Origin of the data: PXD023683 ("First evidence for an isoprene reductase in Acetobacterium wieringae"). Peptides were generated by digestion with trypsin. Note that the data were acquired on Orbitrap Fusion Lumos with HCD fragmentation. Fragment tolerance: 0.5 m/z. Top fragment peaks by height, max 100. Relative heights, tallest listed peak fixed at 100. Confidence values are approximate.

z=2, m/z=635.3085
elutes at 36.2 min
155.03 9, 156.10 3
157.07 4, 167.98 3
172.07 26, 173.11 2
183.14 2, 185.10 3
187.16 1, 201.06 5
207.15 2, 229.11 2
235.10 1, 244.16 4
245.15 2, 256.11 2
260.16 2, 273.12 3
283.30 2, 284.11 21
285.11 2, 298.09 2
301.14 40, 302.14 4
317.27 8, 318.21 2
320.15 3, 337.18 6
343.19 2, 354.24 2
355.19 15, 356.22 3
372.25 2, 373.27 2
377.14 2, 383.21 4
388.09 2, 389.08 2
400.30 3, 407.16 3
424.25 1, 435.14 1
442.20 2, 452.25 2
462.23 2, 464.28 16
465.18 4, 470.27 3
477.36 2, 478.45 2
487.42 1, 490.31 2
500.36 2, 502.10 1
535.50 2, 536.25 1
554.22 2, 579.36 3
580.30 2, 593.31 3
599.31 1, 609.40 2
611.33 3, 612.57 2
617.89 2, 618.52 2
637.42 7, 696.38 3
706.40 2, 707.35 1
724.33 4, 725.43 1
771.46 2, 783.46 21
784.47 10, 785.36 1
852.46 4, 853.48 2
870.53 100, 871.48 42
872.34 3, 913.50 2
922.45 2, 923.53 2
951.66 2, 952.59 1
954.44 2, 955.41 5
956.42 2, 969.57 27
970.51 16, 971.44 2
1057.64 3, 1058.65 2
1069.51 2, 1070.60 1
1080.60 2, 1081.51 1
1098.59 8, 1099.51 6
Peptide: GNEVSFGDFGLK
Estimated probability: 99%
Next best: none close
Modifications: none; Chemical formula: C57H84N14O19; Share of listed intensity explained: 68%; Backbone bonds with an ion: 8 of 11; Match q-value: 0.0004
Matched peaks: 155.03 b(2)-NH3, 172.07 b(2), 260.16 y(2), 273.12 a(3), 284.11 b(3)-NH3, 301.14 b(3), 317.27 y(3), 372.25 a(4), 383.21 b(4)-NH3, 400.30 b(4), 464.28 y(4), 465.18 y(4) 13C, 470.27 b(5)-NH3, 579.36 y(5), 783.46 y(7), 784.47 y(7) 13C, 852.46 y(8)-H2O, 870.53 y(8), 871.48 y(8) 13C, 969.57 y(9), 970.51 y(9) 13C, 1080.60 y(10)-H2O, 1081.51 y(10)-H2O 13C, 1098.59 y(10), 1099.51 y(10) 13C